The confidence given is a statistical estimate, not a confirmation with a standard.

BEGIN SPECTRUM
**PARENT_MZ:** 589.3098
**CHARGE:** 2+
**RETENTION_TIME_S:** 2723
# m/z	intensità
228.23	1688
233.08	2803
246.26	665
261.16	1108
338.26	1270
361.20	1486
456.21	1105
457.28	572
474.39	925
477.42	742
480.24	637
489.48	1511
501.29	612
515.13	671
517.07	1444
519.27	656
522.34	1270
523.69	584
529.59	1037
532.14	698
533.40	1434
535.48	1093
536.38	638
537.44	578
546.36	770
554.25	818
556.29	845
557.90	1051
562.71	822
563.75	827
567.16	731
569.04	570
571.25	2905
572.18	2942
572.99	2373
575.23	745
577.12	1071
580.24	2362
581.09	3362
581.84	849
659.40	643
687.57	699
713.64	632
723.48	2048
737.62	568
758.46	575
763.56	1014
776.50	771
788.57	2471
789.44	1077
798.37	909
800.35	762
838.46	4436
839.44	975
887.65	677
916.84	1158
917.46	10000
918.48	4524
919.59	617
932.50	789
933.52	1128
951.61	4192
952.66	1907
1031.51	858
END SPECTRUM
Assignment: FIEENALDVK
How sure: very strong, 99%
Modified residues: none
Calculated mass: 1176.6027 Da
Mass error: +2.0 ppm
Intensity explained: 38%
Bonds covered: 7 of 9
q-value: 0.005
Order not shown by the fragments: F1-I2, N5-A6
Peak identities:
y2 246.26
y3 361.20
y4 474.39
y6 659.40
y7 788.57
y8 917.46
b2 261.16
b4 519.27
b8 932.50
b9 1031.51
y2-H2O 228.23
y4-H2O 456.21
b4-H2O 501.29
b7-NH3 800.35
a2 233.08
p-H2O²⁺ 580.24
y7+i 789.44
y8+i 918.48

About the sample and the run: This sample is of Granulicella sp. origin. The study tests how manganese, the trace element that best enhanced growth, changes the cytosolic proteome of two Acidobacteria strains (Granulicella sp. 5B5 and WH15) isolated from decaying wood. Cultures grown in PSYL5 medium with MnCl2 or without trace elements were harvested at day 4 in triplicate, and protein lanes were cut into gel slices for LC-MS/MS. Cells bead-beaten in TE buffer, cytosolic proteins separated by SDS-PAGE, lanes cut into 10 slices, in-gel trypsin digestion; EASY-nLC II 76 min gradient, LTQ Orbitrap Velos, data-dependent top-20 CID, positive mode. Sample details: strain: WH15; genome: CP042596; material: cells (cytosolic protein extract); time: day 4 of growth; medium: PSYL5 medium. The proteins had been digested by trypsin. Instrument used: LTQ Orbitrap Velos. Fragmentation used: CID. MS2 resolution: low (0.5 m/z tolerance).